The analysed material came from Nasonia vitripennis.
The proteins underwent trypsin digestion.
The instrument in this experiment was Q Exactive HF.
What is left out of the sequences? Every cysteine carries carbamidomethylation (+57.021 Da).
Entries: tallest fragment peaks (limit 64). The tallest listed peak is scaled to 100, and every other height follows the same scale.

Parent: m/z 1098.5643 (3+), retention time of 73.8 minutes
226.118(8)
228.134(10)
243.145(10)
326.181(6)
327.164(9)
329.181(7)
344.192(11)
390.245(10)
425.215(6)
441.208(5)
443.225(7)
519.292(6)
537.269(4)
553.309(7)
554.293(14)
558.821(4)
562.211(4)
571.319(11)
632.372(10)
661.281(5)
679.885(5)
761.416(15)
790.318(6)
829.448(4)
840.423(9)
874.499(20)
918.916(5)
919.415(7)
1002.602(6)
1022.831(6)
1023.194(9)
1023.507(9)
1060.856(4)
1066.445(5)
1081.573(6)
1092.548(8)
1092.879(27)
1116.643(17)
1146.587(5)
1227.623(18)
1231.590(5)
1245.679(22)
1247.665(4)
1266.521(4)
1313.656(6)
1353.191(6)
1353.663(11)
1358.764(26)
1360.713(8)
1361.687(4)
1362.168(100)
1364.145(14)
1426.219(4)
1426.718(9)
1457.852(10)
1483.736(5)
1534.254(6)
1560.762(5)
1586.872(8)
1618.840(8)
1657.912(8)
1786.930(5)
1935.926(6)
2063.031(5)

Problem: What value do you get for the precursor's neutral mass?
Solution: 3292.671 Da, where the mass equals 3 times (m/z − 1.00728).

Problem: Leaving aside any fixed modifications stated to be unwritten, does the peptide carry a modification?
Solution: No, nothing to report.

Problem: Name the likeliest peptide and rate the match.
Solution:
1) INTNKPGDYEVEFEAEVLENKIELESKR 90%

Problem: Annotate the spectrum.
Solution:
ion	m/z
y3	390.25
y4	519.29
y5	632.37
y6	761.42
y7	874.50
y8	1002.60
y9	1116.64
y9^2+	558.82
y10	1245.68
y11	1358.76
y11^2+	679.89
y13	1586.87
y14	1657.91
y18^2+	1081.57
y20^2+	1227.62
y22^2+	1313.66
y23^2+	1362.17
y24^2+	1426.22
y27^3+	1060.86
b2	228.13
b3	329.18
b4	443.23
b5	571.32
b8	840.42
b11	1231.59
b16^2+	918.92
y23-17^2+	1353.66
b4-18	425.22
b5-18	553.31
b5-17	554.29
b6-17^2+	326.18
precursor-18^3+	1092.55
precursor-17^3+	1092.88
NK internal	243.15
TNK internal	344.19
PGDYE internal	562.21
PGDYEV internal	661.28
b16^2+ isotope	919.42
y24^2+ isotope	1426.72